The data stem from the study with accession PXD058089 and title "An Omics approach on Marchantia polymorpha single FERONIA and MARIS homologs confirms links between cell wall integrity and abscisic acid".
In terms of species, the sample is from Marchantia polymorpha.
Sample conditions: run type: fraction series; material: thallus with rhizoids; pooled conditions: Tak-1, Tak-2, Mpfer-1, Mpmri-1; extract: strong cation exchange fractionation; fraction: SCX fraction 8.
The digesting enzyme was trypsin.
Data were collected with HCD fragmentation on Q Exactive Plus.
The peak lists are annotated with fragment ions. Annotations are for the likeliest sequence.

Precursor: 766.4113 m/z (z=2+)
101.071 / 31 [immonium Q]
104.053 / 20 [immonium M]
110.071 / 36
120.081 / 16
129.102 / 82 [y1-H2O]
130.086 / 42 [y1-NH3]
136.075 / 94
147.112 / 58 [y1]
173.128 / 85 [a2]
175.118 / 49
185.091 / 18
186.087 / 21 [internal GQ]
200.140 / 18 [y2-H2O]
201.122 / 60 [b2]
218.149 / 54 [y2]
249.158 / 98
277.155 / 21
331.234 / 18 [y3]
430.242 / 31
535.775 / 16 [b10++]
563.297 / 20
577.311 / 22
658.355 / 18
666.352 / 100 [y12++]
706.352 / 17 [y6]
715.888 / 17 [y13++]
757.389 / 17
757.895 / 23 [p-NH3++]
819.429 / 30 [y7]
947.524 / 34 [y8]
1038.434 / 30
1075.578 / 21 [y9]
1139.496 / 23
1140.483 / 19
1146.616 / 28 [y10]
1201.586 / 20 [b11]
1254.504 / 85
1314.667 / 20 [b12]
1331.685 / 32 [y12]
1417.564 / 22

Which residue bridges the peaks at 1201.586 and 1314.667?
The step is 113.081; leucine or isoleucine (L/I) has residue mass 113.084 and matches it.

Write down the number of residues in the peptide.
A total of 14 residues.

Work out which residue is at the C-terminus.
Lysine (K).

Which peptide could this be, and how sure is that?
- TVGQAQKLDEMLAK | 0.99

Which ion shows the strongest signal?
The ion at m/z 666.352 is y12++, corresponding to the last 12 residues (GQAQKLDEMLAK), charge 2+.

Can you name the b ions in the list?
b2, b10, b11 and b12.

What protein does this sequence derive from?
adenylate kinase (AXG93_154s1900, A0A176VLT9), residues 118 to 131 (other genes whose proteins hold it: 1).

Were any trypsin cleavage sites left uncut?
Yes: after K7 (1 in all).